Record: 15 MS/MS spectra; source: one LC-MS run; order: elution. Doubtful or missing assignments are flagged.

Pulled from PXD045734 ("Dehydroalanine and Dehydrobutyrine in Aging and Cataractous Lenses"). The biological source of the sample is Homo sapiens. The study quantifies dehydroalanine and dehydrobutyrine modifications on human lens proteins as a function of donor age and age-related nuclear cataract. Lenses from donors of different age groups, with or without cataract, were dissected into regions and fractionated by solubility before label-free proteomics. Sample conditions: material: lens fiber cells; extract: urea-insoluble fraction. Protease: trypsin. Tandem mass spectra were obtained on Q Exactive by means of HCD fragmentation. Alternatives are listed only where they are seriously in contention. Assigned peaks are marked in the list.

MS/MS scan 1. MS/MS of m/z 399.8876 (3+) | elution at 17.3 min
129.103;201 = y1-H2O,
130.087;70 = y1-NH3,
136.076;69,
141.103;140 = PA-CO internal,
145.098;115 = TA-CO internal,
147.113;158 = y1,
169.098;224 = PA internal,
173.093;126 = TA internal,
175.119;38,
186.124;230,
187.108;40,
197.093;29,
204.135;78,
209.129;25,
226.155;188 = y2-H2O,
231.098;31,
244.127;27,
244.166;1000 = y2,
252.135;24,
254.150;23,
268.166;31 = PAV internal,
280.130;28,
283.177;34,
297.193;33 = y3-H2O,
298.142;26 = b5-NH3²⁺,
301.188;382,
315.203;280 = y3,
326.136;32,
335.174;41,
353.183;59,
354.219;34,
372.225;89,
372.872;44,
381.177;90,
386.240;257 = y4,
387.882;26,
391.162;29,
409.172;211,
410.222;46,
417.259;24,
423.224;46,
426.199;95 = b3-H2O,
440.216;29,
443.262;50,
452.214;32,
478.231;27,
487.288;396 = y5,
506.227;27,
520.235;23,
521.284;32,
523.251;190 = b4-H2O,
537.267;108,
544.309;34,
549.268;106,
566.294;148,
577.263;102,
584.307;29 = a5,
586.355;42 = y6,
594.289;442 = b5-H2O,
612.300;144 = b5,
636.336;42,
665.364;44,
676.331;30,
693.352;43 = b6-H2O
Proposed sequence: [Carbamidomethyl]-EEKPAVTAAPK
Reliability: 55%
Other possibilities: EEK[Carbamidomethyl]PAVTAAPK 10%; EE[Carbamidomethyl]KPAVTAAPK 5%
Observed mass: 1196.641 Da

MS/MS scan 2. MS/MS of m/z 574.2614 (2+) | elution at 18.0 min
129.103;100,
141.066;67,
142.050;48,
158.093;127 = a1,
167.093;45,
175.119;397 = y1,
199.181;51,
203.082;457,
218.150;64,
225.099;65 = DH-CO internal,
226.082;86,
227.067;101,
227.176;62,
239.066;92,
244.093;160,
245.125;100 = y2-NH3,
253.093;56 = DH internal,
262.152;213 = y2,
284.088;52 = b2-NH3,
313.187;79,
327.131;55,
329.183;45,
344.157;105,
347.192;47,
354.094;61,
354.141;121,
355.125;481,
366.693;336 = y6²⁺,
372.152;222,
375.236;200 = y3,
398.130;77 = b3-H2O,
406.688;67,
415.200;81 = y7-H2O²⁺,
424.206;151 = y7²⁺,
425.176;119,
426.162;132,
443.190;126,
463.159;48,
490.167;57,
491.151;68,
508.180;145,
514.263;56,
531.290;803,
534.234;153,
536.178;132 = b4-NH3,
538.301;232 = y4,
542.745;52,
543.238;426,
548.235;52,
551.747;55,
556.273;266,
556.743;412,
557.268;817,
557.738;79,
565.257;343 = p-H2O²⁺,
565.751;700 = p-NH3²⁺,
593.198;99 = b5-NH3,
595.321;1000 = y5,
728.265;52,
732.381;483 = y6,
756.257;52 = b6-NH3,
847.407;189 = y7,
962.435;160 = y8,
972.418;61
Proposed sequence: [Carbamidomethyl]-QDDHGYISR
Reliability: 60%
Other possibilities: QD[Carbamidomethyl]DHGYISR 10%
Observed mass: 1146.508 Da

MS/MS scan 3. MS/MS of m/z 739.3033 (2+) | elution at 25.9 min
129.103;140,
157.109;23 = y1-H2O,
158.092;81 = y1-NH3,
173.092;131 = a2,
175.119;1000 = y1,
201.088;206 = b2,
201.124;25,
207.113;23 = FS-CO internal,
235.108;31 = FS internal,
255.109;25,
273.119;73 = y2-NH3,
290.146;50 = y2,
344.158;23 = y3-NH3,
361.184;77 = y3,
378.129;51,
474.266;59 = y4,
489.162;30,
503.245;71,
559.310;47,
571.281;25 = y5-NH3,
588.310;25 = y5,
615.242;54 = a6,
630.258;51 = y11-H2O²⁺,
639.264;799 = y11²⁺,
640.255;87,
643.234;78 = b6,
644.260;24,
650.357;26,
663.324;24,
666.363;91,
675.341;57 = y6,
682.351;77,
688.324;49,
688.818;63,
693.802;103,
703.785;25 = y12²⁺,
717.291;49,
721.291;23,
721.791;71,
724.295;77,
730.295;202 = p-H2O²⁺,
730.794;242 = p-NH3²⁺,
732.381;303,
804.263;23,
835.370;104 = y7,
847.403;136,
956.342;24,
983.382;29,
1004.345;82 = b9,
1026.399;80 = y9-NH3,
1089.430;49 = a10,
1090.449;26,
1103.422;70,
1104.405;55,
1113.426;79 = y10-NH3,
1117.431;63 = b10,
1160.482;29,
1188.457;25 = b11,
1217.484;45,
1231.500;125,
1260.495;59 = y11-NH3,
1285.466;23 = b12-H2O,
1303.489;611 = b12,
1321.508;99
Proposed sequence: AEFSGEC[Carbamidomethyl]SNLADR with a sodium ion in place of a proton (+21.982 Da) (unlocalised)
Reliability: 90%
From protein: Beta-crystallin B1 (CRYBB1, P53674)
Observed mass: 1476.592 Da

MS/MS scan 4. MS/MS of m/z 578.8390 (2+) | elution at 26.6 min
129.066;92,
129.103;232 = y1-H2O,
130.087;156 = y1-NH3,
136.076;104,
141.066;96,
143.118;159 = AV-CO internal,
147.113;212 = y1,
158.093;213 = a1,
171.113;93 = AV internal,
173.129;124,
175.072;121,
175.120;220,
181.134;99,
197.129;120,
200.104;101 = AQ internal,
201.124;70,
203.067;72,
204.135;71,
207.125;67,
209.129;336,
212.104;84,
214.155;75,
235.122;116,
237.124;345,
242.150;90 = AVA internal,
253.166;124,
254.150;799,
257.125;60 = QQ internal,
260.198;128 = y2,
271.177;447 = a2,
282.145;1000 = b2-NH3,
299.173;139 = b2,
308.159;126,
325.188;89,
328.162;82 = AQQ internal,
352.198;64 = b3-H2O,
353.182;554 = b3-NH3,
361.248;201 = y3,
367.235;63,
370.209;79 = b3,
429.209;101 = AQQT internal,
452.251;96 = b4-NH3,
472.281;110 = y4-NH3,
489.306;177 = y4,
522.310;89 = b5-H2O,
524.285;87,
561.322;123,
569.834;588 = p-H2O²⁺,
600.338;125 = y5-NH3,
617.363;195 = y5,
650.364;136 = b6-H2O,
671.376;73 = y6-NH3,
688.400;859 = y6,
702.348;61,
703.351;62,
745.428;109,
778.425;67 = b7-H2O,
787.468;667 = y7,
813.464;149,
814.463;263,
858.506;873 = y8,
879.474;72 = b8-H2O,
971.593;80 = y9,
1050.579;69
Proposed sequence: [Carbamidomethyl]-QLAVAQQTLK
Reliability: 45%
Observed mass: 1155.663 Da

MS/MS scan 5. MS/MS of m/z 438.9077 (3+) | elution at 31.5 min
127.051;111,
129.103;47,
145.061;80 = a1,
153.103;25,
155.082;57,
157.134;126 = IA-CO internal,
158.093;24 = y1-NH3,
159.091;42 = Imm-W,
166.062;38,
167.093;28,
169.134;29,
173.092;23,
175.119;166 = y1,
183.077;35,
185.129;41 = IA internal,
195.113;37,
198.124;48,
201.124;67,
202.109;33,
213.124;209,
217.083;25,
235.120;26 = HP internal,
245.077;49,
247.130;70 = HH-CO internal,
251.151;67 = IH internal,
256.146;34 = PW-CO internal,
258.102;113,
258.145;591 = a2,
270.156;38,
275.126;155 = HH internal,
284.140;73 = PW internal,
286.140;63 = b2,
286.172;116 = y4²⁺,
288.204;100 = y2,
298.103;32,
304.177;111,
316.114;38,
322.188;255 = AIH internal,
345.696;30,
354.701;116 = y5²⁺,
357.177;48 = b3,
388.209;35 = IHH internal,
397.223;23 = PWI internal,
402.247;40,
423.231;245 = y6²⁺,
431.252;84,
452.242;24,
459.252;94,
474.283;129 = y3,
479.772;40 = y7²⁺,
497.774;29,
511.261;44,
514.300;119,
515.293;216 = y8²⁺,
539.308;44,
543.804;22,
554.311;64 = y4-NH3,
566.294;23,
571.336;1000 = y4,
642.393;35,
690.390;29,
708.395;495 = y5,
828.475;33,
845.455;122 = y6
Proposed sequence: [Carbamidomethyl]-DIAIHHPWIR
Reliability: 65%
Other possibilities: D[Carbamidomethyl]IAIHHPWIR 10%
Observed mass: 1313.701 Da

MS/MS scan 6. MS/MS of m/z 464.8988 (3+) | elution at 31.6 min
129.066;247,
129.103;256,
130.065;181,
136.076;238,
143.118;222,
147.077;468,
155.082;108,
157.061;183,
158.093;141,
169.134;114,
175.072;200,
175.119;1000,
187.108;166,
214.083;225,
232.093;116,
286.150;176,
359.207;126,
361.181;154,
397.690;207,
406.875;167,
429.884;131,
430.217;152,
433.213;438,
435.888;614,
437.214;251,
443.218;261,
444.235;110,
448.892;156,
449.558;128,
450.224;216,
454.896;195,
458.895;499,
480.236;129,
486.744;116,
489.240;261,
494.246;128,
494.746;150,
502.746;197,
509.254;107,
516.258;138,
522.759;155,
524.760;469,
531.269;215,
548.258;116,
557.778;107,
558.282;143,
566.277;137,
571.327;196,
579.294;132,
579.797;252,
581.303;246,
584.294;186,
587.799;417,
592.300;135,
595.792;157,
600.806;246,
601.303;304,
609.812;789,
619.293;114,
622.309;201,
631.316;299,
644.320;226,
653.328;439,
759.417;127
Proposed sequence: not identified
Observed mass: 1391.675 Da

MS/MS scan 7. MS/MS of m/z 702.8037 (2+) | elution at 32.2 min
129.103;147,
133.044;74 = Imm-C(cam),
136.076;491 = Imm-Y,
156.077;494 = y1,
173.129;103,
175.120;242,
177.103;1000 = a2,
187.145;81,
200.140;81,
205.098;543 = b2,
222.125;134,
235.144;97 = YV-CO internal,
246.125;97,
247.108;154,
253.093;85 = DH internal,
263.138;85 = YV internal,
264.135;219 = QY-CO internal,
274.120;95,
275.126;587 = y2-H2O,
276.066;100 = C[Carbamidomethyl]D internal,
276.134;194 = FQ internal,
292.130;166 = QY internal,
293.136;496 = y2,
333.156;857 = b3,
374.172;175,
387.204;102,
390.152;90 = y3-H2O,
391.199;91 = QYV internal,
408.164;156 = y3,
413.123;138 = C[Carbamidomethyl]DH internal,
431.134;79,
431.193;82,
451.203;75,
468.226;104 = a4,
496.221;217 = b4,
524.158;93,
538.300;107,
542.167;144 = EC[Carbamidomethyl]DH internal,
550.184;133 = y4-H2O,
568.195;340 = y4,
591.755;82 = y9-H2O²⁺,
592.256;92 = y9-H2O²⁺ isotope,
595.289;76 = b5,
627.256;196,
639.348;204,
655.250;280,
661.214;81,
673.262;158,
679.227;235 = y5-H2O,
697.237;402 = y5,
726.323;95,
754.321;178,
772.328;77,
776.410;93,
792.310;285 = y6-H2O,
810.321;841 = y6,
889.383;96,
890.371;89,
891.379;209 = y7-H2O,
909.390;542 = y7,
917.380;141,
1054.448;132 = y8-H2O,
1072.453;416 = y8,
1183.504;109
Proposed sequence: GFQYVLEC[Carbamidomethyl]DHH
Reliability: 99%
Intensity explained: 74%
Cleavages seen: 9 of 10
From protein: Beta-crystallin A4 (CRYBA4, P53673)
Observed mass: 1403.593 Da

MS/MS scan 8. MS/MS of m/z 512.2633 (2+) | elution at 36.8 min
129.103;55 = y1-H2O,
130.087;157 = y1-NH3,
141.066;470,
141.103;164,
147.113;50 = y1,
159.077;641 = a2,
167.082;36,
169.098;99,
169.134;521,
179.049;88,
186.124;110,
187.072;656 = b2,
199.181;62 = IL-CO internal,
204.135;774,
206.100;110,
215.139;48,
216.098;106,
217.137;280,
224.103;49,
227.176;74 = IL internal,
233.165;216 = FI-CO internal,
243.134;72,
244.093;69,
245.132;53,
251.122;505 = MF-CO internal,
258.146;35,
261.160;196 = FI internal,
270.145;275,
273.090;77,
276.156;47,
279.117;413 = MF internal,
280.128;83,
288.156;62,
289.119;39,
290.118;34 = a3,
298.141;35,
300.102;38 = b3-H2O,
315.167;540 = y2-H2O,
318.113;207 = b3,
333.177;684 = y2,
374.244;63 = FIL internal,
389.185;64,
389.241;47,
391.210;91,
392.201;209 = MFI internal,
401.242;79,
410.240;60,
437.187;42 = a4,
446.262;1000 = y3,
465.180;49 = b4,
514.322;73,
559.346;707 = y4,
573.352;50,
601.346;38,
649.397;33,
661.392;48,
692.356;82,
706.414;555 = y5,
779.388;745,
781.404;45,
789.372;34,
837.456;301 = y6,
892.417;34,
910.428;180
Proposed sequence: GEMFILE[Carbamidomethyl]K
Reliability: 70%
Observed mass: 1022.512 Da

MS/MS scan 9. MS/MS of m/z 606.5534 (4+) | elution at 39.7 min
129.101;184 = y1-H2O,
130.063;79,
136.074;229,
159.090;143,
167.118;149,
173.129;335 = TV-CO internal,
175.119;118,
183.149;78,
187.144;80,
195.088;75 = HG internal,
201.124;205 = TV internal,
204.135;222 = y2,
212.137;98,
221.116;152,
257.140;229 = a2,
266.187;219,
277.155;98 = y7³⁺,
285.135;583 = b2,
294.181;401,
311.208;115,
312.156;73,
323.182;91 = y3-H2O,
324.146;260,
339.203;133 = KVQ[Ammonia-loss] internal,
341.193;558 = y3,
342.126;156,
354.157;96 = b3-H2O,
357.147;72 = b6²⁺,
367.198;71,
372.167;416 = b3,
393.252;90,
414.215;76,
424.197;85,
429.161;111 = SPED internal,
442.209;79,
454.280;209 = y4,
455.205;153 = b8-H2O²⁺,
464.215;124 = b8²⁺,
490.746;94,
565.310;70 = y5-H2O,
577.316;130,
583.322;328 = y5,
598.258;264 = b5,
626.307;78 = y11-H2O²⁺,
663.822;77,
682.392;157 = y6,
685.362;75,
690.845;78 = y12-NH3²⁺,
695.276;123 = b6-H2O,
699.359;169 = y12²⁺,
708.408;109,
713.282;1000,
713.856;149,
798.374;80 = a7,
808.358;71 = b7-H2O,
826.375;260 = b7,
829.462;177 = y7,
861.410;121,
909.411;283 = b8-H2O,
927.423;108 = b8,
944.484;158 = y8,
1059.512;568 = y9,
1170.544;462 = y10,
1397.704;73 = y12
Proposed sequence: HFSPEDLTVKVQ[Ammonia-loss]DDFVEIHGK
Reliability: 70%
Observed mass: 2422.184 Da

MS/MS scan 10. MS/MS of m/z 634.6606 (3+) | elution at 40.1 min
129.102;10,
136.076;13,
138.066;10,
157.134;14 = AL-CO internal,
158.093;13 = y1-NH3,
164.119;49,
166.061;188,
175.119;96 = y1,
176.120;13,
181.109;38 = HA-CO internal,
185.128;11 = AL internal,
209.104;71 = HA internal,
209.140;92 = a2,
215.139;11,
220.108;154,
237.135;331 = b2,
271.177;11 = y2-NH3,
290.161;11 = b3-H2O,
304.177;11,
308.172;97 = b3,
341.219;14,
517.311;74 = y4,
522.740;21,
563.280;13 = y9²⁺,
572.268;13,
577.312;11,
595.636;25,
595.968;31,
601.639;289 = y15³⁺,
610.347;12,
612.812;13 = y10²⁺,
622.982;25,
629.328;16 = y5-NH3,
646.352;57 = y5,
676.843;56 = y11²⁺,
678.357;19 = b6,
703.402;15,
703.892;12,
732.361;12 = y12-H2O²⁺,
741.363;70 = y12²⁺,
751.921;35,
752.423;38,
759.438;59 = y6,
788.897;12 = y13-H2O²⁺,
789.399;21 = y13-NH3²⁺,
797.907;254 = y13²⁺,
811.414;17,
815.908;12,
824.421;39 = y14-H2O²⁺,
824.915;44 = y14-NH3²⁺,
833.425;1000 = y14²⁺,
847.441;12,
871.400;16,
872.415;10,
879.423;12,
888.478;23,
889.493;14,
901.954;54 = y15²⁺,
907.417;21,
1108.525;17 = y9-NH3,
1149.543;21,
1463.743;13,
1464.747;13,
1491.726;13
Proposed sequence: VHALEQVSQELETQLR, carrying a sodium ion in place of a proton (+21.982 Da) at an undetermined site
Reliability: 90%
From protein: Phakinin (BFSP2, Q13515)
Observed mass: 1900.960 Da

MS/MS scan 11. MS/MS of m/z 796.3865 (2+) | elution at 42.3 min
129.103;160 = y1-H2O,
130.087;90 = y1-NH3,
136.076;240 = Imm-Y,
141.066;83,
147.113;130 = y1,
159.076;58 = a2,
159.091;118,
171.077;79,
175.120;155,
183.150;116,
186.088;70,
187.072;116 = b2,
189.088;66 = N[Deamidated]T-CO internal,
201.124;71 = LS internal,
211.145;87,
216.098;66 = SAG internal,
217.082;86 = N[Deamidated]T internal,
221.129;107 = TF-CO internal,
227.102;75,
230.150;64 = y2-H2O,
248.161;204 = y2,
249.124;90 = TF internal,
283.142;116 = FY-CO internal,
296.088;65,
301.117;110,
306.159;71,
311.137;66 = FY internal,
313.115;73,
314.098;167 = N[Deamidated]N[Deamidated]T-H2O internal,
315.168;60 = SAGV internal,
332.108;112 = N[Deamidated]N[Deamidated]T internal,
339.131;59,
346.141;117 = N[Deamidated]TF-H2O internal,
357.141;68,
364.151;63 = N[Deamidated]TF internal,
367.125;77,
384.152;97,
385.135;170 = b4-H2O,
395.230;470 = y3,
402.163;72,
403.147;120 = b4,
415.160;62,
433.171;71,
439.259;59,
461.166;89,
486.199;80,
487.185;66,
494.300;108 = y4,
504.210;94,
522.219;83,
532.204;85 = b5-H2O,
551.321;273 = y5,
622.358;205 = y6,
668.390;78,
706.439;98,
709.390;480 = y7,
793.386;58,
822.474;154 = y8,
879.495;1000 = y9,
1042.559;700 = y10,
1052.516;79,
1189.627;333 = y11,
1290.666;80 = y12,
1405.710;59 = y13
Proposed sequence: AN[Deamidated]N[Deamidated]TFYGLSAGVFTK
Reliability: 95%
Intensity explained: 73%
Cleavages seen: 13 of 14
From protein: Aldehyde dehydrogenase 1A1 (ALDH1A1, P00352)
Observed mass: 1590.758 Da

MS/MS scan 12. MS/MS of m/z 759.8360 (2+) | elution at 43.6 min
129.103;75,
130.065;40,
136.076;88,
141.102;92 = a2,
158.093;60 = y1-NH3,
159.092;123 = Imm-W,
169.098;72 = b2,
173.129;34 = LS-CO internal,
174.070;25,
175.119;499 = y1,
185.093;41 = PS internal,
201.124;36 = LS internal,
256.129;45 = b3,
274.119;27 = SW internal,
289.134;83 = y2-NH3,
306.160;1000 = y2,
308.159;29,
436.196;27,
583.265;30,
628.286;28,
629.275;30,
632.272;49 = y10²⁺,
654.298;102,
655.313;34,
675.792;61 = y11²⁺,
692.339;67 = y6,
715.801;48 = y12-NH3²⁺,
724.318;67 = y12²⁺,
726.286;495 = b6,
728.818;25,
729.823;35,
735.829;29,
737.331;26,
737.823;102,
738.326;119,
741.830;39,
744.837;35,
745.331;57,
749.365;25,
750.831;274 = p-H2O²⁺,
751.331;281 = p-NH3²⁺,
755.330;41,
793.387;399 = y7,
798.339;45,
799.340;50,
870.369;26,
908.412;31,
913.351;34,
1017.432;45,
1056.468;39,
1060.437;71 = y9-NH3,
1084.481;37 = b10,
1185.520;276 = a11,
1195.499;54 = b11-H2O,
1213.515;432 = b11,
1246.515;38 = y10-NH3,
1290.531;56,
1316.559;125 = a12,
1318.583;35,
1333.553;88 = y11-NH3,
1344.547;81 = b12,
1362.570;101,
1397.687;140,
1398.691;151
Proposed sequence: APSWFDTGLSEMR with a sodium ion in place of a proton (+21.982 Da); the site is not settled
Reliability: 90%
From protein: Alpha-crystallin B chain (CRYAB, P02511)
Observed mass: 1517.657 Da

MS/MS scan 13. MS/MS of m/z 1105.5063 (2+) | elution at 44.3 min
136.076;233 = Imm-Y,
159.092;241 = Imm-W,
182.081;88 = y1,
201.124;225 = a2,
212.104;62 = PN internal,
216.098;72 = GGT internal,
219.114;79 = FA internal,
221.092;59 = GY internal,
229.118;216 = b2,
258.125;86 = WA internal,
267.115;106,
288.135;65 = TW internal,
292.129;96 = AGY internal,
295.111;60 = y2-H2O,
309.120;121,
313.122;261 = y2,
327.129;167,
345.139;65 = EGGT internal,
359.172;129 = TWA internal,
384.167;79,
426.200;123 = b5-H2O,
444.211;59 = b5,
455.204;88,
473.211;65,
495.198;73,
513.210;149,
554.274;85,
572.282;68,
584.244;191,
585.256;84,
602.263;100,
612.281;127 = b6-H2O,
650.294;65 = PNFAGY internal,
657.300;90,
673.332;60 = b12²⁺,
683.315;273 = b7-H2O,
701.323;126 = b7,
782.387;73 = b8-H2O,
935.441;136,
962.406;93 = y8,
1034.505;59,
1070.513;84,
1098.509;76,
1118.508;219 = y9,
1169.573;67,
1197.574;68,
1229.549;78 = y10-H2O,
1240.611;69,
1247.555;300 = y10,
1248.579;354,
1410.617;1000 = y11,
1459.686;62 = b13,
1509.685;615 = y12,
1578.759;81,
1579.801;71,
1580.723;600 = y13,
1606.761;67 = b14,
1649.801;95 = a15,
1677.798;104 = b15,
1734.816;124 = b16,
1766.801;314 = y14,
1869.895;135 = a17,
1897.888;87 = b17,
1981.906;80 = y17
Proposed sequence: VEGGTWAVYERPNFAGYMY
Reliability: 99%
Intensity explained: 73%
Cleavages seen: 15 of 18
From protein: Gamma-crystallin S (CRYGS, P22914)
Observed mass: 2208.998 Da

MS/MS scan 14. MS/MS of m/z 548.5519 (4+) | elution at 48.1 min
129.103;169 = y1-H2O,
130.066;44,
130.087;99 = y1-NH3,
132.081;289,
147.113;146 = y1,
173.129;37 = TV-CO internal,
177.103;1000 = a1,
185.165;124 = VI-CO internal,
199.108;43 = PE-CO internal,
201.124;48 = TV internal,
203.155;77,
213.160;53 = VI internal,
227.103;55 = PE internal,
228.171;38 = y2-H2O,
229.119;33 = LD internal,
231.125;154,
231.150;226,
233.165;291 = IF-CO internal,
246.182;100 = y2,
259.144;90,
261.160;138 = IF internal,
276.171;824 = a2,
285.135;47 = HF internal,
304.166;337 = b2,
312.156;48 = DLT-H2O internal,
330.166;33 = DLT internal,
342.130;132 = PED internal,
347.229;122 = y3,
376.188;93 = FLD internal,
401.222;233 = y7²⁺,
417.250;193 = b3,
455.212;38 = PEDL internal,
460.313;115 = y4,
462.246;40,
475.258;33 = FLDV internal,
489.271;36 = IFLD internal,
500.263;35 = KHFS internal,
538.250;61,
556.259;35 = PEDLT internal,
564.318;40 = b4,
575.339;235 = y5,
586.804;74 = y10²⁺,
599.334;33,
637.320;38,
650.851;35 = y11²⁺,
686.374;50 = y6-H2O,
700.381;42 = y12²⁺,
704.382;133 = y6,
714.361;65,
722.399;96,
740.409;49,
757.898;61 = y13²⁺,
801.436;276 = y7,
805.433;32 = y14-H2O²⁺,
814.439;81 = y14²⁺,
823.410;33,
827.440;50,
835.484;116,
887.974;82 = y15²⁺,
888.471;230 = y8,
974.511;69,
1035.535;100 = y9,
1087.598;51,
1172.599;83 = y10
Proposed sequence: [Carbamidomethyl]-FVIFLDVKHFSPEDLTVK
Reliability: 70%
Observed mass: 2190.178 Da

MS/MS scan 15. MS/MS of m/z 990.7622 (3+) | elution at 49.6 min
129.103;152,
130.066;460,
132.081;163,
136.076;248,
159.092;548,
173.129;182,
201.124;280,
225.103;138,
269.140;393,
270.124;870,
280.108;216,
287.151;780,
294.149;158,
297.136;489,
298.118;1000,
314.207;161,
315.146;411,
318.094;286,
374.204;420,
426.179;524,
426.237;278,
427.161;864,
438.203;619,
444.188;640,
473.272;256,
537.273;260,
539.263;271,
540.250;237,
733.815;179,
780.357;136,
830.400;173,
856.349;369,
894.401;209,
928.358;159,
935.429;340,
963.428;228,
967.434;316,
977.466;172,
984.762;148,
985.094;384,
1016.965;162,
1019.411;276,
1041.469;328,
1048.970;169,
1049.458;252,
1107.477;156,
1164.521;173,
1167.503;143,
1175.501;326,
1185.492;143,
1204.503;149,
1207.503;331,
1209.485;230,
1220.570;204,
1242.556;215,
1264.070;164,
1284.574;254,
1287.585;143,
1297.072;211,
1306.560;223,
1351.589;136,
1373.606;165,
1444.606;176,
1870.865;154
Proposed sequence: not identified
Observed mass: 2969.265 Da